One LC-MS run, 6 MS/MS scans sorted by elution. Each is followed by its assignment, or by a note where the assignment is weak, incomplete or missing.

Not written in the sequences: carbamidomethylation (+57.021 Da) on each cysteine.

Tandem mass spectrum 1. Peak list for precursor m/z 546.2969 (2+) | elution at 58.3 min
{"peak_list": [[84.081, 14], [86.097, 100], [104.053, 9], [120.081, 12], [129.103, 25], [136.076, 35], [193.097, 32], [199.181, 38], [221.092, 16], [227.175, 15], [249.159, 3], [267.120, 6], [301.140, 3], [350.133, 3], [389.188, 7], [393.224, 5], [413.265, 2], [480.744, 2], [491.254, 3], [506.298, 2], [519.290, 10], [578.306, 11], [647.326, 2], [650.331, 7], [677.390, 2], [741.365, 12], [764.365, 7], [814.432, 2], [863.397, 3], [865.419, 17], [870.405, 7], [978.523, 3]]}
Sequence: ILTNMSVGTR
Certainty: 0.90
Assigned peaks: y5 at 519.29, y6 at 650.33, y7 at 764.37, y8 at 865.42, b2 at 227.18, y9-H2O 2+ at 480.74, a2 at 199.18, immonium L/I at 86.10, immonium M at 104.05
Likely interfering peptide: GYEYGQAFR, charge 2, m/z 545.75; its peaks: b2 at 221.09, b3 at 350.13, y3 at 393.22, y5 at 578.31, y6 at 741.37, y7 at 870.41

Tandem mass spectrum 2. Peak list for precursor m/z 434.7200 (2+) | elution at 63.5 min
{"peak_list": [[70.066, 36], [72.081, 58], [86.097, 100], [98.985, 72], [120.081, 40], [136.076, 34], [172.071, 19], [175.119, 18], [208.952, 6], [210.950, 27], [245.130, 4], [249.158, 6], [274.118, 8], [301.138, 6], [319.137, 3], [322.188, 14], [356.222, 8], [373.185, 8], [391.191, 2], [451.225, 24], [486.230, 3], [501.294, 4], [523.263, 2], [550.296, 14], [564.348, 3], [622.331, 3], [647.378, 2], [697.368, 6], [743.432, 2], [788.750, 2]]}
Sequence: GNFVEFR
Certainty: 0.99
Assigned peaks: y1 at 175.12, y2 at 322.19, y3 at 451.23, y4 at 550.30, y5 at 697.37, b2 at 172.07, b3 at 319.14, immonium V at 72.08, immonium F at 120.08

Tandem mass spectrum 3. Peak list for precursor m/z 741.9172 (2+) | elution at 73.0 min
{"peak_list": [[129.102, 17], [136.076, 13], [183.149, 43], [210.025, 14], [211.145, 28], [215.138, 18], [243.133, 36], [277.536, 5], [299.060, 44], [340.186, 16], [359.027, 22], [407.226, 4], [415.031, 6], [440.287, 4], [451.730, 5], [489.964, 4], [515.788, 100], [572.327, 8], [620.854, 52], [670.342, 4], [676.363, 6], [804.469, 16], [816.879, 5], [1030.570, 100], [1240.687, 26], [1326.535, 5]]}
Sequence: IEPLPEGAIRPYK
Certainty: 0.90
Assigned peaks: y3 at 407.23, y7 at 804.47, y9 at 1030.57, y9 2+ at 515.79, y10 2+ at 572.33, y11 at 1240.69, y11 2+ at 620.85, b2 at 243.13, b3 at 340.19, y1-H2O at 129.10, y12-H2O 2+ at 676.36, a2 at 215.14, int PL-CO at 183.15, int PL at 211.15, immonium Y at 136.08

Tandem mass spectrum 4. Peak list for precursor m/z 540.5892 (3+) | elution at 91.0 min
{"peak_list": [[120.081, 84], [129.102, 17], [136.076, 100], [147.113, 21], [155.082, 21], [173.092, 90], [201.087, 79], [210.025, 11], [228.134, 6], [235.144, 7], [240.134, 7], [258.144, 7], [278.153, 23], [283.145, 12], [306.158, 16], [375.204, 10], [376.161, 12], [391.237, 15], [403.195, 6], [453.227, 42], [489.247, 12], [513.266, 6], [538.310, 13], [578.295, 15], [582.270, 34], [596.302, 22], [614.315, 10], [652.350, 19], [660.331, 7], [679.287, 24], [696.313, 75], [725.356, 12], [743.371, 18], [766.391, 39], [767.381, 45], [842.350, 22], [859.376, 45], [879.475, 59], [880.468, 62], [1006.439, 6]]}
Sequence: EKTPSAFYNEFMR
Certainty: 0.99
Assigned peaks: y2 at 306.16, y3 at 453.23, y4 at 582.27, y5 at 696.31, y6 at 859.38, y7 at 1006.44, b2 at 258.14, b6 at 614.32, y5-NH3 at 679.29, y6-NH3 at 842.35, b2-H2O at 240.13, b6-H2O at 596.30, b7-H2O at 743.37, int PSAF at 403.20, immonium F at 120.08, immonium Y at 136.08
Likely interfering peptide: AELNNFLMK, charge 2, m/z 540.28; its peaks: y1 at 147.11, b2 at 201.09, y2 at 278.15, y3 at 391.24, y5 at 652.35, y6 at 766.39, y7 at 879.48

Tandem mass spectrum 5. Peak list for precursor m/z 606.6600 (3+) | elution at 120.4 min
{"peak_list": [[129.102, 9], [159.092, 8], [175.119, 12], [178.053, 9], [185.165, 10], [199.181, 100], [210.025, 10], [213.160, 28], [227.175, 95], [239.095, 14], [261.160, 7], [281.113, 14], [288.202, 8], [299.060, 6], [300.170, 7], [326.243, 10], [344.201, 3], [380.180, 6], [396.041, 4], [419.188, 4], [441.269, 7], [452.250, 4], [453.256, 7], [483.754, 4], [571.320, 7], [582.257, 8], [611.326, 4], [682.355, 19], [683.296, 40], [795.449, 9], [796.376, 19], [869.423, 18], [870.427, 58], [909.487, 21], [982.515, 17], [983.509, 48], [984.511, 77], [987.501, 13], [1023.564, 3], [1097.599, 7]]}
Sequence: FGHLGVAINLITYEDR
Certainty: 0.99
Assigned peaks: y1 at 175.12, y3 at 419.19, y4 at 582.26, y5 at 683.30, y6 at 796.38, b6 at 611.33, b7 at 682.36, b8 at 795.45, b9 at 909.49

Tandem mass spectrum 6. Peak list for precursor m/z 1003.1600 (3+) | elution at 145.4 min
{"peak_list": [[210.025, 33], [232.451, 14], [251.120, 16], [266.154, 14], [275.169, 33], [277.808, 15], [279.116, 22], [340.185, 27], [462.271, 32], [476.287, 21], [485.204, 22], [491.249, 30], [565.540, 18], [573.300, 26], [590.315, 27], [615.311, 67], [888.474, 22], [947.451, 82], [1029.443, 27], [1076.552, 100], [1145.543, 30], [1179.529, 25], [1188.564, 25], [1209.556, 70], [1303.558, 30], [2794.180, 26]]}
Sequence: QFPELPPAPVPTEVAADTAEPMEVSEKQ
Certainty: 0.60
Assigned peaks: y2 at 275.17, y4 at 491.25, y5 at 590.32, y8 at 947.45, b5 at 615.31, y23-NH3 2+ at 1188.56, b4-NH3 at 485.20, int PEL at 340.19, int PPAPV at 462.27

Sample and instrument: Origin (species): Caenorhabditis elegans. Experimental condition: material: whole worms; extract: tryptic digest of worm lysate. Peptides were generated by digestion with trypsin. The mass spectrometer used for acquisition was Q Exactive.